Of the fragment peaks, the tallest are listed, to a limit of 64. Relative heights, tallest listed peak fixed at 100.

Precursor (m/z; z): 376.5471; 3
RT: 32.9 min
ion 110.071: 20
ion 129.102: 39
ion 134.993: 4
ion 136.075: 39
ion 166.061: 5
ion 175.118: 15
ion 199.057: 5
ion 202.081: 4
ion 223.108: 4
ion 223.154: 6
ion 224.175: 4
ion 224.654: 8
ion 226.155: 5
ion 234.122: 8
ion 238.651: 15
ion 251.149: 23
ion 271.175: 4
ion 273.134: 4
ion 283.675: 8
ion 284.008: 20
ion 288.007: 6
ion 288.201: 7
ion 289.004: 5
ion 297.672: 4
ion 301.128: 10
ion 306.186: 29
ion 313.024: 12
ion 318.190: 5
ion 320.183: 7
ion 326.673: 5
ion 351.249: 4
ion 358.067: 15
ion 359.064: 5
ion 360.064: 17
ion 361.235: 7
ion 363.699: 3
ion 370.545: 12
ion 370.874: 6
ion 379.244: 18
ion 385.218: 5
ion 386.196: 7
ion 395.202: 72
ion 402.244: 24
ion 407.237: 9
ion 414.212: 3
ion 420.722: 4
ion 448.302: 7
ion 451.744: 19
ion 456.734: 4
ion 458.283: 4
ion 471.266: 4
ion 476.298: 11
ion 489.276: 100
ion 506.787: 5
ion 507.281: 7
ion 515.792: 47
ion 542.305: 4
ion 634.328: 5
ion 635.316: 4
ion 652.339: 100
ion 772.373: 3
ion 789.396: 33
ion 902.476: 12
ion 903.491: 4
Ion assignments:
y(1)	175.118
y(2)	288.201
y(3)	402.244
y(4)	489.276
y(5)	652.339
y(5)^2	326.673
y(6)	789.396
y(6)^2	395.202
y(7)	902.476
y(7)^2	451.744
y(8)^2	515.792
b(2)	226.155
b(4)	476.298
b(4)^2	238.651
b(5)^2	320.183
b(6)^2	363.699
b(7)^2	420.722
y(2)-17	271.175
y(3)-17	385.218
y(4)-18	471.266
y(5)-18	634.328
y(5)-17	635.316
y(6)-17	772.373
y(6)-18^2	386.196
y(8)-18^2	506.787
y(8)-17^2	507.281
b(4)-18	458.283
a(4)	448.302
prec-18^3	370.545
prec-17^3	370.874
internal SN	202.081
internal LH-28	223.154
internal LH	251.149
internal HY-28	273.134
internal HY	301.128
internal KLH	379.244
internal LHY	414.212
internal KLHY	542.305
imm. H	110.071
imm. Y	136.075
Top hit: PKLHYSNIR [99%]
Elemental formula: C51H82N16O13
Theoretical neutral mass: 1126.6247 Da
Precursor error: -4.7 ppm
Neutral mass: 1126.619 Da
Residues whose order the peaks leave open: none

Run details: The material is from Homo sapiens. Cleavage enzyme: trypsin. The data were collected using HCD fragmentation.